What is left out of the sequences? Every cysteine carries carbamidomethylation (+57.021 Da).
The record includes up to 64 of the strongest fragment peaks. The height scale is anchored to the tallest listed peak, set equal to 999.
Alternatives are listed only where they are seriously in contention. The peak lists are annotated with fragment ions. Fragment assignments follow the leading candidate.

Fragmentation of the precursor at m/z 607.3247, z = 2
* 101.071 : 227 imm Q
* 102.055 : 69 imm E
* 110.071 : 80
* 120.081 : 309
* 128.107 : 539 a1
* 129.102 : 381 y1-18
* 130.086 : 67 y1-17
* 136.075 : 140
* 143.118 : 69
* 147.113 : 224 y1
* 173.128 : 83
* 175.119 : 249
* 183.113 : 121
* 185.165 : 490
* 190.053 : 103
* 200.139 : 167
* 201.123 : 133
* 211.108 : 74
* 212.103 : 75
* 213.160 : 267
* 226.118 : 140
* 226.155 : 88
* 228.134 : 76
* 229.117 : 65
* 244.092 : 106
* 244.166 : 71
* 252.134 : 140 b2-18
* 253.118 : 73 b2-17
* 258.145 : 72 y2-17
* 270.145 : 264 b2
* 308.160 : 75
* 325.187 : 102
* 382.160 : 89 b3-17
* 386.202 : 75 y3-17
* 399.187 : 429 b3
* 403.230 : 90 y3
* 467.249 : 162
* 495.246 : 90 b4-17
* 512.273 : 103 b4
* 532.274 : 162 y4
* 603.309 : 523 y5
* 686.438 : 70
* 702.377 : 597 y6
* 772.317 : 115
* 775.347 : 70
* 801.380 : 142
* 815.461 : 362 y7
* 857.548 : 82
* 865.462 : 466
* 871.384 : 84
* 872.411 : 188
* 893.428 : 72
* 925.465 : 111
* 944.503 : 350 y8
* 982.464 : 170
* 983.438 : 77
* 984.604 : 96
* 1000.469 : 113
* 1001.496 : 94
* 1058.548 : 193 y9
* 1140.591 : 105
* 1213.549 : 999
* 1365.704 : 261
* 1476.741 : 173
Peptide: [Acetyl]-INELVAEQQK [0.80]
Neutral mass: 1212.635 Da

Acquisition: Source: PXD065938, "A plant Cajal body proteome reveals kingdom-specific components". Sample source (organism): Nicotiana benthamiana. Sample details: material: leaf nuclear fractions and isolated Cajal bodies; extract: fluorescence-activated sorted nuclei and particles, crosslink reversed; method: label-free, Orbitrap Exploris 480, top20 HCD; pooled peak list. Digestion enzyme: trypsin. Charge deconvolution was applied to those fragments whose charge was readable.